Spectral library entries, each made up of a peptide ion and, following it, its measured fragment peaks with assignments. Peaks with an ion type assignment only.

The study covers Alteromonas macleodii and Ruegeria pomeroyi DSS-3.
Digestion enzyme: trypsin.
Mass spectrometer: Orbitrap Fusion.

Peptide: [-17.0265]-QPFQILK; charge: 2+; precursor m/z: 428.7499
181.097; 100 (a2)
209.092; 85 (b2)
242.186; 11 (y2-H2O)
260.196; 99 (y2)
328.165; 11 (a3)
355.233; 9 (int. QIL)
373.186; 46 (int. PFQ)
373.230; 5 (y6++)
373.280; 50 (y3)
389.218; 26 (int. FQI)
456.222; 11 (a4)
483.326; 14 (y4-H2O)
484.219; 31 (b4)
484.311; 41 (y4-NH3)
501.338; 29 (y4)
648.407; 36 (y5)
Est. probability: 99%